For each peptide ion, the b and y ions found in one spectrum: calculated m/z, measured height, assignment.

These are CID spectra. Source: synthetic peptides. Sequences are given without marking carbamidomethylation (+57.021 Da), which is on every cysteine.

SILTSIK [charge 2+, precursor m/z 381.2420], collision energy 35
147.1128 1 y1
201.1234 30 b2
260.1969 1 y2
281.1840 1 y5 2+
314.2074 4 b3
337.7260 1 y6 2+
347.2289 2 y3
415.2551 1 b4
448.2766 8 y4
502.2871 1 b5
561.3607 100 y5
615.3712 1 b6
674.4447 1 y6

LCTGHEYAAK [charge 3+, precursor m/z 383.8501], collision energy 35
145.0972 1 y3 2+
147.1128 2 y1
218.1499 1 y2
226.6288 1 y4 2+
274.1220 11 b2
285.1287 6 b5 2+
289.1870 1 y3
291.1501 1 y5 2+
349.6500 3 b6 2+
359.6796 7 y6 2+
375.1697 1 b3
388.1903 2 y7 2+
431.1816 1 b7 2+
432.1911 1 b4
438.7141 100 y8 2+
452.2504 5 y4
466.7002 1 b8 2+
502.2187 1 b9 2+
518.7295 40 y9 2+
569.2501 1 b5
581.2930 6 y5
698.2927 1 b6
718.3519 1 y6
775.3734 1 y7
861.3560 1 b7
876.4210 1 y8
932.3931 1 b8
1003.4302 1 b9

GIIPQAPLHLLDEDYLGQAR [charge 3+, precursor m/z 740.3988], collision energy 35
216.1217 1 y4 2+
246.1561 4 y2
272.6637 1 y5 2+
284.1969 33 b3
374.2146 12 y3
381.2496 2 b4
431.2361 100 y4
476.2302 2 y8 2+
509.3082 3 b5
520.8162 7 b10 2+
533.7437 4 y9 2+
544.3202 53 y5
577.3582 28 b11 2+
580.3453 13 b6
590.2856 2 y10 2+
634.8717 12 b12 2+
699.3930 29 b13 2+
707.3835 30 y6
756.9065 18 b14 2+
790.4822 1 b8
822.4105 16 y7
927.5411 1 b9
951.4531 15 y8
1040.6251 1 b10
1066.4800 21 y9
1153.7092 3 b11
1179.5641 2 y10
1268.7361 1 b12
1292.6481 1 y11

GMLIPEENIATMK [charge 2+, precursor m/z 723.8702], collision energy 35
278.1533 1 y2
302.1533 18 b3
339.1862 1 y6 2+
379.2010 1 y3
403.7075 1 y7 2+
415.2374 19 b4
450.2381 1 y4
512.2901 1 b5
516.7551 9 y9 2+
563.3221 1 y5
573.2972 7 y10 2+
629.8392 1 y11 2+
641.3327 1 b6
677.3651 1 y6
695.3594 5 y12 2+
770.3753 1 b7
806.4077 1 y7
884.4182 1 b8
935.4503 1 y8
997.5023 1 b9
1032.5031 100 y9
1068.5394 1 b10
1145.5870 3 y10
1169.5870 1 b11
1258.6711 1 y11
1300.6276 1 b12
1389.7117 1 y12

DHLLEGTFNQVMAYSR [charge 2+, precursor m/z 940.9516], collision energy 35
366.1772 38 b3
425.2143 8 y3
457.2243 2 b8 2+
479.2613 15 b4
496.2514 15 y4
514.2458 7 b9 2+
558.2687 2 y9 2+
578.2751 4 b10 2+
608.3038 44 b5
627.2919 34 y5
637.3033 7 y11 2+
665.3253 11 b6
693.3295 7 b12 2+
701.8246 5 y12 2+
726.3604 25 y6
758.3666 7 y13 2+
766.3730 30 b7
814.9087 4 y14 2+
853.8958 3 b15 2+
854.4189 17 y7
883.4382 36 y15 2+
913.4414 47 b8
968.4619 33 y8
1027.4844 10 b9
1115.5303 27 y9
1155.5430 25 b10
1216.5779 19 y10
1254.6113 29 b11
1273.5994 100 y11
1385.6519 33 b12
1402.6420 65 y12
1456.6890 12 b13
1515.7261 39 y13
1619.7522 20 b14
1628.8101 15 y14
1706.7843 4 b15

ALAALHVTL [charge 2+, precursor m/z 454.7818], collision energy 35
132.1019 4 y1
185.1284 36 b2
233.1496 8 y2
235.1421 1 y4 2+
256.1656 16 b3
289.1765 1 b6 2+
327.2027 10 b4
332.2180 3 y3
338.7107 1 b7 2+
362.7213 10 y7 2+
389.2345 31 b8 2+
419.2633 4 y8 2+
440.2867 8 b5
469.2769 9 y4
577.3456 5 b6
582.3610 18 y5
653.3981 28 y6
676.4141 12 b7
724.4352 100 y7
777.4617 39 b8
837.5193 1 y8

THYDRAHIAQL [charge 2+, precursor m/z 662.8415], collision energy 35
239.1139 9 b2
260.1605 7 y2
291.1739 1 y5 2+
331.1976 7 y3
337.1562 1 b5 2+
402.1772 4 b3
441.2043 11 b7 2+
444.2816 18 y4
462.2565 1 y8 2+
497.7463 28 b8 2+
517.2042 10 b4
533.2649 20 b9 2+
543.7881 1 y9 2+
581.3406 10 y5
597.2941 100 b10 2+
612.3176 5 y10 2+
652.3777 2 y6
673.3052 2 b5
744.3423 8 b6
808.4788 10 y7
881.4012 13 b7
923.5057 6 y8
994.4854 32 b8
1065.5225 16 b9
1086.5691 21 y9
1193.5811 1 b10

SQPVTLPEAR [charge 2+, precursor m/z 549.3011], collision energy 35
175.1190 1 y1
216.0979 20 b2
246.1561 1 y2
313.1506 1 b3
343.6952 1 y6 2+
375.1987 1 y3
393.2294 1 y7 2+
412.2191 5 b4
441.7558 100 y8 2+
472.2514 10 y4
505.7851 1 y9 2+
513.2667 3 b5
585.3355 4 y5
626.3508 6 b6
686.3832 9 y6
723.4036 1 b7
785.4516 1 y7
852.4462 1 b8
882.5043 77 y8
923.4833 1 b9

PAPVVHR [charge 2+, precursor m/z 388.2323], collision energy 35
169.0972 19 b2
175.1190 5 y1
266.1499 2 b3
301.1765 1 b6 2+
304.1874 100 y5 2+
312.1779 2 y2
339.7059 6 y6 2+
365.2183 5 b4
411.2463 5 y3
464.2867 1 b5
510.3147 2 y4
601.3456 2 b6
607.3674 60 y5
678.4045 1 y6

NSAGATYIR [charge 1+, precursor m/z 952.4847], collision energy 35
273.1194 3 b3
288.2030 12 y2
330.1408 14 b4
401.1779 26 b5
451.2664 44 y3
502.2256 25 b6
552.3140 39 y4
623.3511 24 y5
665.2889 36 b7
680.3726 72 y6
751.4097 100 y7
778.3730 34 b8
838.4418 61 y8

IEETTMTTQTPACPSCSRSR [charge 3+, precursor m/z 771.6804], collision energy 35
243.1339 6 b2
253.1457 2 y4 2+
262.1510 1 y2
333.1610 1 y5 2+
372.1765 13 b3
418.2521 2 y3
425.2034 11 y7 2+
473.2242 6 b4
505.2188 4 y8 2+
505.2841 4 y4
540.7373 4 y9 2+
574.2719 7 b5
589.2637 24 y10 2+
639.7875 19 y11 2+
665.3148 6 y5
703.8168 21 y12 2+
705.3124 15 b6
752.3468 4 y6
754.3406 100 y13 2+
804.8645 50 y14 2+
806.3600 12 b7
870.3847 47 y15 2+
907.4077 2 b8
971.4324 37 y17 2+
1009.4302 2 y8
1069.9612 2 b19 2+
1080.4673 1 y9
1136.5140 4 b10
1233.5668 1 b11
1278.5677 1 y11
1304.6039 1 b12
1406.6263 1 y12
1464.6345 1 b13